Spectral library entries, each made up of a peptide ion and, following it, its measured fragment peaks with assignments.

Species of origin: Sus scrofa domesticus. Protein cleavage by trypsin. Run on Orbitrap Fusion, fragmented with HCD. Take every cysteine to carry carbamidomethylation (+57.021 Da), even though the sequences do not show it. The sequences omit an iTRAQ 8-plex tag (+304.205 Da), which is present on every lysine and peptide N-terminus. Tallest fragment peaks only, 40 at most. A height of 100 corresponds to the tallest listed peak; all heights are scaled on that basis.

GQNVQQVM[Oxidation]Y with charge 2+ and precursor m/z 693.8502
604.332 : 100 b3
703.401 : 59 b4
831.460 : 47 b5
265.119 : 46 y2-CH4SO
959.518 : 36 b6
490.289 : 30 b2
329.117 : 27 y2
675.406 : 24 a4
166.087 : 21
362.230 : 19 b1
352.204 : 18
303.195 : 14
283.111 : 14
247.110 : 13 internal VM[Oxidation]
302.670 : 13
240.098 : 12
257.125 : 12 internal QQ
480.263 : 11
848.486 : 11
136.076 : 10 imm. Y
305.208 : 9
338.210 : 9
228.135 : 8 internal VQ
237.087 : 8
239.115 : 8
201.180 : 7
803.466 : 7 a5
219.191 : 7
931.524 : 7 a6
720.428 : 7
462.295 : 7 a2
576.337 : 7 a3
143.102 : 7
329.694 : 7
603.333 : 7
942.492 : 6 b6-NH3
203.184 : 6
339.167 : 6
311.171 : 5
358.143 : 5
Estimated confidence: near certain, 99%

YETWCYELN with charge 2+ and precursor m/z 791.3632
374.102 : 100
136.076 : 84 imm. Y
303.178 : 67
706.293 : 37
259.073 : 36
451.314 : 36
597.313 : 34 b2
203.183 : 34
133.061 : 33 y1
468.272 : 29 b1
698.357 : 29 b3
819.377 : 28
130.065 : 26
493.175 : 26
175.119 : 25
953.461 : 24
235.108 : 23
201.181 : 23
418.206 : 23
159.092 : 23 imm. W
932.464 : 23
418.294 : 22
1044.472 : 22 b5
305.207 : 21
221.194 : 21
143.101 : 21
141.093 : 20
147.110 : 20
680.352 : 20 b3-H2O
277.118 : 19
219.191 : 18
884.442 : 18 b4
133.043 : 16 imm. C(cam)
195.076 : 16
246.145 : 15 y2
521.170 : 14
205.190 : 14
1061.506 : 13
824.411 : 13
293.113 : 12
Estimated confidence: near certain, 99%

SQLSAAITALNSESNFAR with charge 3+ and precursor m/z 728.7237
1151.554 : 100
175.119 : 56 y1
862.490 : 52 b6
859.447 : 46
988.489 : 40
201.178 : 31
136.076 : 29
468.272 : 29
924.417 : 28 y8
791.452 : 27 b5
203.184 : 26
1313.656 : 21
1309.652 : 21
321.156 : 20
387.225 : 20
351.706 : 19
143.102 : 18
1005.496 : 18
810.376 : 17 y7
520.301 : 17 b2
451.318 : 17
1037.504 : 16 y9
219.190 : 16
305.206 : 15
801.405 : 15
147.110 : 15
655.353 : 15
773.428 : 15
221.194 : 14
1237.570 : 14
205.191 : 14
145.099 : 14
141.094 : 14
633.387 : 13 b3
720.418 : 13 b4
597.315 : 13
654.338 : 12
508.289 : 12
702.405 : 12 b4-H2O
440.277 : 12
Estimated confidence: near certain, 99%

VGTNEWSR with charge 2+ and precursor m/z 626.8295
948.455 : 100
849.385 : 61 y7
203.184 : 43
175.119 : 39 y1
404.277 : 35 b1
110.071 : 32
1106.552 : 26
448.230 : 25 y3
159.092 : 23 imm. W
141.093 : 21
147.110 : 21
201.182 : 20
221.194 : 17
305.207 : 15
805.437 : 15 b5
436.248 : 15
947.498 : 14
143.101 : 13
159.104 : 12
790.439 : 11
205.190 : 11
1088.542 : 11
434.251 : 10
245.124 : 10 y2-NH3
304.225 : 10
1104.544 : 9
535.315 : 9
676.393 : 9 b4
262.152 : 9 y2
158.092 : 9 y1-NH3
1105.568 : 9
930.447 : 9
1090.549 : 9
1034.469 : 8
1110.553 : 8
1032.474 : 8
792.361 : 8 y6
219.193 : 8
130.065 : 8
636.365 : 8
Estimated confidence: near certain, 99%